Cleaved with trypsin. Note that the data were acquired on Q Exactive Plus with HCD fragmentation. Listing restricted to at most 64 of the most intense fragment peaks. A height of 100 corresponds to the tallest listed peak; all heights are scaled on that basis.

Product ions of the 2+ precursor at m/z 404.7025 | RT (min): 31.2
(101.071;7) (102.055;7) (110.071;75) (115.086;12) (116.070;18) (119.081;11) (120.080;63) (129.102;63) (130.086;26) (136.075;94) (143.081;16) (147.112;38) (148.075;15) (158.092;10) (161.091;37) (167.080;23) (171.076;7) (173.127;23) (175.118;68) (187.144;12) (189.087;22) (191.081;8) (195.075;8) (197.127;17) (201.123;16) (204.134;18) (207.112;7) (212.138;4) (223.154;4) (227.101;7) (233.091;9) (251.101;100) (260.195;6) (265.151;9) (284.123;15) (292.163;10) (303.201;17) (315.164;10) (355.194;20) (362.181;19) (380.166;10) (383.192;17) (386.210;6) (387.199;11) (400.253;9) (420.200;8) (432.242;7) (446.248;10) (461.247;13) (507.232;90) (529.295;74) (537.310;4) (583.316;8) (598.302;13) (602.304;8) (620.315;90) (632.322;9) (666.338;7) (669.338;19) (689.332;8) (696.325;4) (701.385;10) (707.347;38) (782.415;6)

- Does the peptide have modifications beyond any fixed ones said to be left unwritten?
  No modification to report.

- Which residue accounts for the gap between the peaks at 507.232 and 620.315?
  The separation is 113.083, consistent with leucine or isoleucine (L/I) at residue mass 113.084.

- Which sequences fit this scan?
  TSLSNMR
Confidence in the match: very high

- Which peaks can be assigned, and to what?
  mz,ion
158.092,y1-NH3+
161.091,a2+
171.076,b2-H2O+
175.118,y1+
189.087,b2+
315.164,internal LSN
420.200,y3+
507.232,y4+
602.304,y5-H2O+
620.315,y5+
689.332,y6-H2O+
707.347,y6+